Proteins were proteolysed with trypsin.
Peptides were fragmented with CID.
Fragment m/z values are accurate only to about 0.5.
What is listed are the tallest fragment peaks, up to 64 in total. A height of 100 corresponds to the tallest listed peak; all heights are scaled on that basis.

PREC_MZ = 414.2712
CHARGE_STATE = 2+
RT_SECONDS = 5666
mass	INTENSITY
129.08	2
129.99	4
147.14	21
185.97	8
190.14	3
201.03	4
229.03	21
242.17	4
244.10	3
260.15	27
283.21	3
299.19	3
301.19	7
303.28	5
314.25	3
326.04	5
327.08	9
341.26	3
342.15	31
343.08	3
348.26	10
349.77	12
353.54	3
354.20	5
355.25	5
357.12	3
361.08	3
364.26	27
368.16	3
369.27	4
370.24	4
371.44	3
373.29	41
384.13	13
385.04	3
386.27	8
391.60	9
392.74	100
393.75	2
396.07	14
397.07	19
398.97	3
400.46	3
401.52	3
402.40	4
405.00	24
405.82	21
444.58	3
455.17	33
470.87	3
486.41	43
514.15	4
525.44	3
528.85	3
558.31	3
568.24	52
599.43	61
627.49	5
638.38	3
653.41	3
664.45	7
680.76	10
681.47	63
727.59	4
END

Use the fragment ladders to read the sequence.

In neutral form, the 2+ precursor at m/z 414.2712 has a mass of 826.528 Da.

Stepping through the y ions from the C-terminus, beginning from water plus a proton (19.018):
y1 147.14: +128.12 = K/Q
y2 260.15: +113.01 = L/I
y3 373.29: +113.14 = L/I
y4 486.41: +113.12 = L/I
y5 599.43: +113.02 = L/I
y6 727.59: +128.16 = K/Q
Gap between the last y ion and the whole peptide (MH+): 99.95 = an unresolved gap

b series, N-terminal end first, starting from the mass of a proton (1.007):
b2 229.03: +228.02 = possibly D + L/I, or E + V, or M + P, or N + N
b3 342.15: +113.12 = L/I
b4 455.17: +113.02 = L/I
b5 568.24: +113.07 = L/I
b6 681.47: +113.23 = L/I
Spacing between the final b ion and MH+ minus water: 128.05 = K/Q

Putting the steps together: [99.95](K/Q)LLLL(K/Q). This is not a full sequence. Each L may be isoleucine.

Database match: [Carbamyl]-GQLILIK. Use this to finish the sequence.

[Carbamyl]-G weighs 100.027, for the gap of 99.95.
Calculated mass 826.528 Da; observed 826.528 Da.

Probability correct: 0.90
Assignments: [(147.14, "y1"), (260.15, "y2"), (373.29, "y3"), (486.41, "y4"), (599.43, "y5"), (727.59, "y6"), (364.26, "y6^2"), (229.03, "b2"), (342.15, "b3"), (455.17, "b4"), (568.24, "b5"), (681.47, "b6"), (129.08, "y1-H2O"), (242.17, "y2-H2O"), (664.45, "b6-NH3"), (201.03, "a2"), (314.25, "a3"), (653.41, "a6"), (405.00, "precursor-H2O^2")]